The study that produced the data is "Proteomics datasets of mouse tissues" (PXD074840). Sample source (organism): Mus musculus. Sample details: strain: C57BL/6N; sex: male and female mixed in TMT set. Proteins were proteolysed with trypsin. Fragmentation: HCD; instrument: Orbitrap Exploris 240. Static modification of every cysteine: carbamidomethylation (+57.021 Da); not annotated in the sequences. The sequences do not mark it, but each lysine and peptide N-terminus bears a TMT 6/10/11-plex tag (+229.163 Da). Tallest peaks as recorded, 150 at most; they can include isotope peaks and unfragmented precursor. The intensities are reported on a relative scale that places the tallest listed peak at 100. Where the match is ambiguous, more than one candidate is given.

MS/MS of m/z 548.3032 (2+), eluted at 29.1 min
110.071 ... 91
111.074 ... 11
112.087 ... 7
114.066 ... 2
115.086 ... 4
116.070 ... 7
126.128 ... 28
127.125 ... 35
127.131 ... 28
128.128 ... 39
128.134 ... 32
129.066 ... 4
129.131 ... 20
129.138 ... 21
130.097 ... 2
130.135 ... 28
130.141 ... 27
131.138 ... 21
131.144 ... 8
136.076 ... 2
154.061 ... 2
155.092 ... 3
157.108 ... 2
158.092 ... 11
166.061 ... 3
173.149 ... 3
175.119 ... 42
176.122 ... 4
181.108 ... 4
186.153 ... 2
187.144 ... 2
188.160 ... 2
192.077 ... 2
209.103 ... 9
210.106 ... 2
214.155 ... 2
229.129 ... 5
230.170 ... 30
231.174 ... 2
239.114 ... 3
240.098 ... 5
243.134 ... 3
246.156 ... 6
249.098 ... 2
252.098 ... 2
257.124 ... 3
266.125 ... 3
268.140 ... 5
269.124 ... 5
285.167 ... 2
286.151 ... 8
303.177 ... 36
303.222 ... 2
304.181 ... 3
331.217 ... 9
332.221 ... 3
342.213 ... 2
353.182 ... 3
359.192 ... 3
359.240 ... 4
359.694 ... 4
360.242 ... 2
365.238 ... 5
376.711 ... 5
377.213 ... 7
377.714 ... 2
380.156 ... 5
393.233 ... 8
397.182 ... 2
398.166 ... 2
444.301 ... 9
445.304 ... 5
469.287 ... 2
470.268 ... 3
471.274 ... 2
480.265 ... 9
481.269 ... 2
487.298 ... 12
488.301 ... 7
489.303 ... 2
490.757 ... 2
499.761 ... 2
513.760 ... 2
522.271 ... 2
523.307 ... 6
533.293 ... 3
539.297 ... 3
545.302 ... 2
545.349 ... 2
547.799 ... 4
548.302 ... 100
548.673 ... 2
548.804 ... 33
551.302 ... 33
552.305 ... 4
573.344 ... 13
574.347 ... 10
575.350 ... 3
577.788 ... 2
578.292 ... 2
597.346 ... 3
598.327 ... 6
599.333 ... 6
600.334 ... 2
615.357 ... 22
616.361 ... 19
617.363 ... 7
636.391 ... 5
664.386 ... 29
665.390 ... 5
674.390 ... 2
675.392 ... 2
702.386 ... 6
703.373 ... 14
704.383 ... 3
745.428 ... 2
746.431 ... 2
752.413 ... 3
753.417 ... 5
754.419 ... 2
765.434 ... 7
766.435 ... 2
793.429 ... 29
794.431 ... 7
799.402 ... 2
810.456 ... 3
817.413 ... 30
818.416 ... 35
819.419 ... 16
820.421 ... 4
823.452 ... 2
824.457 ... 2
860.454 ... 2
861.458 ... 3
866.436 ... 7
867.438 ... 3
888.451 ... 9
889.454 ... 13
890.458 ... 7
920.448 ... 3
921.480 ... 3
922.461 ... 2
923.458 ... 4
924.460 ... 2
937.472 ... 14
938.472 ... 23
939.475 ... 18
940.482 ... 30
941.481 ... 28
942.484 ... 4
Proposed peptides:
1. YSALEQR: high
Calculated monoisotopic mass: 1094.5923 Da
Mass error: -0.4 ppm
Matched intensity: 52%
Cleavages seen: 6 of 6
Organism: Mus musculus
Residues the ladder does not order: none
Fragment annotation: 112.087 imm. R-NH3, 126.128 reporter ion, 127.125 reporter ion, 127.131 reporter ion, 128.128 reporter ion, 128.134 reporter ion, 129.131 reporter ion, 129.138 reporter ion, 130.135 reporter ion, 130.141 reporter ion, 131.138 reporter ion, 131.144 reporter ion, 136.076 imm. Y, 157.108 y1-H2O, 158.092 y1-NH3, 175.119 y1, 176.122 y1 isotope, 230.170 whole tag, 231.174 whole tag isotope, 285.167 y2-H2O, 286.151 y2-NH3, 303.177 y2, 304.181 y2 isotope, 365.238 a1, 393.233 b1, 480.265 b2, 481.269 b2 isotope, 523.307 a3, 533.293 b3-H2O, 539.297 precursor-H2O^2+, 545.302 y4, 548.302 precursor^2+, 548.804 precursor^2+ isotope, 551.302 b3, 552.305 b3 isotope, 598.327 y5-H2O, 636.391 a4, 664.386 b4, 665.390 b4 isotope, 703.373 y6, 704.383 y6 isotope, 765.434 a5, 766.435 a5 isotope, 793.429 b5, 794.431 b5 isotope, 921.480 b6
Probable second peptide in the scan: TLEEDAHQQIAR/3 at m/z 547.29, with 246.156 y2, 359.240 y3, 444.301 b2, 487.298 y4, 573.344 b3, 615.357 y5, 702.386 b4, 752.413 y6, 817.413 b5, 823.452 y7, 888.451 b6